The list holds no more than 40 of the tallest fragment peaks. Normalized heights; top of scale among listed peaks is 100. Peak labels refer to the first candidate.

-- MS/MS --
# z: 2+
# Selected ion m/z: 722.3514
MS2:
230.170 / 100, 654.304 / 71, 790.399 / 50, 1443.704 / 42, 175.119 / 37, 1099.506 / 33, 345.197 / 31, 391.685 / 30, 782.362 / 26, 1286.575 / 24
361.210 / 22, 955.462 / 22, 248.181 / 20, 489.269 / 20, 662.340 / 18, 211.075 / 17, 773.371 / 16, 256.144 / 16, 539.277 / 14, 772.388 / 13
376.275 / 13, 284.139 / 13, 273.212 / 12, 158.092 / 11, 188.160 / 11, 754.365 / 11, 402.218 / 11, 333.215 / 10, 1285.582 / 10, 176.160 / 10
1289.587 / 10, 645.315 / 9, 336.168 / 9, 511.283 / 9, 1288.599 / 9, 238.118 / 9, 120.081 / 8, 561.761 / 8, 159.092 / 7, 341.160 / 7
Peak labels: 175.119 (y1) | 662.340 (y5) | 790.399 (y6) | 1099.506 (y9) | 345.197 (b1) | 402.218 (b2) | 539.277 (b3) | 654.304 (b4) | 782.362 (b5) | 391.685 (b5++) | 561.761 (b8++) | 158.092 (y1-NH3) | 645.315 (y5-NH3) | 773.371 (y6-NH3) | 511.283 (a3) | 754.365 (a5) | 1443.704 (p) | 256.144 (internal-PW-CO) | 284.139 (internal-PW) | 341.160 (internal-PWG) | 120.081 (imm. F) | 159.092 (imm. W) | 230.170 (whole tag)
Proposed sequence: (tmt)-DGHDQPWGFR (99%)
Modifications: a TMT 6/10/11-plex tag on the N-terminus
Molecular formula: C62[13C]4H91N18[15N]O18
Calculated mass: 1442.6894 Da
Matched intensity: 71%
Cleavages seen: 7 of 9
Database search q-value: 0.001
Observed mass: 1442.688 Da
Residues whose order the peaks leave open: P6-G8

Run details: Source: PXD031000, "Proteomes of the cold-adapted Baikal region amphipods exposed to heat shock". The sample: organism: Eulimnogammarus cyaneus; material: whole body; mixed conditions: heat shock (24.6 °C, 24 h), control 6 °C before and after exposition, pooled reference. The sample was digested using trypsin. Instrument for these spectra: Q Exactive. Fragments with a clear isotope pattern were recalculated as singly charged ions.